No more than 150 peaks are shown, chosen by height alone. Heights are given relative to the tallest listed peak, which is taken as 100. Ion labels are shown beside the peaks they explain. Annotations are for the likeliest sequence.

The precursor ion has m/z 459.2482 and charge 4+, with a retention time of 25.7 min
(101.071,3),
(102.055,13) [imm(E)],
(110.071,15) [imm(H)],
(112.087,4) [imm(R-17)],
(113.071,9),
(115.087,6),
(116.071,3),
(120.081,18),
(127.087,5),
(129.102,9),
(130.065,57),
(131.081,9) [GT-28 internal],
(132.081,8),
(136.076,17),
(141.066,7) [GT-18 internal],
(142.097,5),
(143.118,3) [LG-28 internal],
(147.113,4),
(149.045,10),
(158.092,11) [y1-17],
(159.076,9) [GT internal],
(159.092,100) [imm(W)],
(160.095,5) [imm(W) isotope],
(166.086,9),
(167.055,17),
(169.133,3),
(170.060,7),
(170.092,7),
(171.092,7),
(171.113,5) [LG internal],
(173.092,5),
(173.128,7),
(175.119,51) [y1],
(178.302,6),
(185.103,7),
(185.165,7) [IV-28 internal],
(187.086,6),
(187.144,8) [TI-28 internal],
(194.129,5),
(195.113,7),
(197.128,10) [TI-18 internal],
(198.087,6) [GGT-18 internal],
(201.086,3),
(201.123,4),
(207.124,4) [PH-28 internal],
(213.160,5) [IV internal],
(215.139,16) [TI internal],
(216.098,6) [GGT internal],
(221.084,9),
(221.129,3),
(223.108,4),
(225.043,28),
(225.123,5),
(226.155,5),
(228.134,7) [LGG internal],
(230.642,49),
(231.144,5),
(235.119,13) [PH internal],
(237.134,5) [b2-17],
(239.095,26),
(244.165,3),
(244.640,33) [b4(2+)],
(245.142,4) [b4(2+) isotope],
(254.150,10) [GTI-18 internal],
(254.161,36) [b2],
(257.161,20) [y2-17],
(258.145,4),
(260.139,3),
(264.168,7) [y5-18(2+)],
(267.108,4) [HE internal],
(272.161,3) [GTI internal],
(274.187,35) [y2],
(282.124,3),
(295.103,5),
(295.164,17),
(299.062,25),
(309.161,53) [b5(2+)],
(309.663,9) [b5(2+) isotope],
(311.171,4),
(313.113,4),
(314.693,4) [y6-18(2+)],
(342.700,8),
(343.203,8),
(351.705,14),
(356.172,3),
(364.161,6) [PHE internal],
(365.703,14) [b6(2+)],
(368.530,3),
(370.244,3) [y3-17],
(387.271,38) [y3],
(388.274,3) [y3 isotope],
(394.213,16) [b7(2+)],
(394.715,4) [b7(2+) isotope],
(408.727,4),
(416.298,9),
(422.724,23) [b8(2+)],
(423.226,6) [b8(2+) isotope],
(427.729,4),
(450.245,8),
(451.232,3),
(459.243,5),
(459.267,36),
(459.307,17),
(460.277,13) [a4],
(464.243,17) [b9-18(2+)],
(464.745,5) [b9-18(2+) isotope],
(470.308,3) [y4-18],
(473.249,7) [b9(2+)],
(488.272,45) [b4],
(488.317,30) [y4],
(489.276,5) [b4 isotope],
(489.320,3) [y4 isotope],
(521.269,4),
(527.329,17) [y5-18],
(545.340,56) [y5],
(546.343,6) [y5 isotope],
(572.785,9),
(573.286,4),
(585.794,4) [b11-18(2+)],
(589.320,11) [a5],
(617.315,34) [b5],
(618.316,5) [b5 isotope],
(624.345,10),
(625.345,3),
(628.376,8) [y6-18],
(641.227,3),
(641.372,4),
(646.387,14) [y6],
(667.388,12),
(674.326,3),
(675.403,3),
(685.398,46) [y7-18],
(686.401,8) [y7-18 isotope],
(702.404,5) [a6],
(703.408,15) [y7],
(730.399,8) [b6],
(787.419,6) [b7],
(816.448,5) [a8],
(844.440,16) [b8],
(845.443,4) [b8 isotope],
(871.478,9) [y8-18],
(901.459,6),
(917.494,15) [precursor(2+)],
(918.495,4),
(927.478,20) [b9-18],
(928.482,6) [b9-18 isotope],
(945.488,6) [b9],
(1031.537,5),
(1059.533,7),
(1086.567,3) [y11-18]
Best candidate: PRPHELGGTWGTGTIVR, confident
Mods: none
Theoretical neutral mass: 1832.9646 Da
Precursor mass error: -0.5 ppm
Explained intensity: 63%
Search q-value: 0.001
Source protein: Chitin-binding type-4 domain-containing protein (O3P69_002488, A0AAW0UNA1)
Protein positions: 71-87
Organism: Scylla paramamosain

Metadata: Organism of origin: Scylla paramamosain. Enzyme used for proteolysis: trypsin. Tandem mass spectra were obtained on Orbitrap Fusion Lumos by means of HCD fragmentation.